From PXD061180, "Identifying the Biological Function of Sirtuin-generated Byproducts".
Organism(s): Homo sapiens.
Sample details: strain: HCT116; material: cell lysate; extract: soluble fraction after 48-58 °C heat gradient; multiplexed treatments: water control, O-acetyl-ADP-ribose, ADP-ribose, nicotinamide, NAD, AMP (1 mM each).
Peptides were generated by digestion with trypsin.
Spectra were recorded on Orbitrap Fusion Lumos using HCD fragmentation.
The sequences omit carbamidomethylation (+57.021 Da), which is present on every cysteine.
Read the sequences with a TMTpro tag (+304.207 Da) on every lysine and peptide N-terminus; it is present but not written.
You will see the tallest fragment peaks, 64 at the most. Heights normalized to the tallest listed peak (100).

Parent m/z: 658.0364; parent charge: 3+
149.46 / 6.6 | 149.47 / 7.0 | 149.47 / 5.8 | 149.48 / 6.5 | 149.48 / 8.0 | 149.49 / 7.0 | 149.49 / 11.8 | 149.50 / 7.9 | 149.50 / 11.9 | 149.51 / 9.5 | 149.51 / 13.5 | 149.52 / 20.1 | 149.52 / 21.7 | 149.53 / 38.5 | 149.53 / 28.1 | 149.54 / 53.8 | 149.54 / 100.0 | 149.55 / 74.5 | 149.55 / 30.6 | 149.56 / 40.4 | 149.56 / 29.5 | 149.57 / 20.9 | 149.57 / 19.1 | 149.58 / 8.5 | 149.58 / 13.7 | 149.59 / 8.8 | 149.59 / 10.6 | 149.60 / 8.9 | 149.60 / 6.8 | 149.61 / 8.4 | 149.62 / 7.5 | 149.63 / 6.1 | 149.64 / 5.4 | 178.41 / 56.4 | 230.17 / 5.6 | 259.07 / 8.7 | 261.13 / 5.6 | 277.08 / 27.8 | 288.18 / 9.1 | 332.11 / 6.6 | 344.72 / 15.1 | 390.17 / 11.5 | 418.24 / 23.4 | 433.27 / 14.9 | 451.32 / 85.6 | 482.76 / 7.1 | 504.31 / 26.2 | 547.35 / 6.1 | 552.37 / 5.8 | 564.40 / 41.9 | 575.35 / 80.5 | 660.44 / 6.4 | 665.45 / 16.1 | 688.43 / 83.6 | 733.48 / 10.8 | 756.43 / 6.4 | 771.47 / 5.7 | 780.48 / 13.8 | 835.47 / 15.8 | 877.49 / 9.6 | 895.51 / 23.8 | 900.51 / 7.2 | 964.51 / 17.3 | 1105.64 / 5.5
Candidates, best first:
  QAAIM(+15.99)ELDDTLK - almost certain
Theoretical neutral mass: 1971.0844 Da | Bond coverage: 11 of 11 | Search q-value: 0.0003 | Observed mass: 1971.087 Da | Specificity: one end was not made by the enzyme | Residues the ladder does not order: none
Annotation:
  332.11 int(DDT)
  390.17 int(IM(+15.99)E)
  433.27 b1
  451.32 y1
  504.31 b2
  547.35 a3
  564.40 y2
  575.35 b3
  660.44 a4
  665.45 y3
  688.43 b4
  771.47 b5-CH4SO
  780.48 y4
  835.47 b5
  877.49 y5-H2O
  895.51 y5
  900.51 b6-CH4SO
  964.51 b6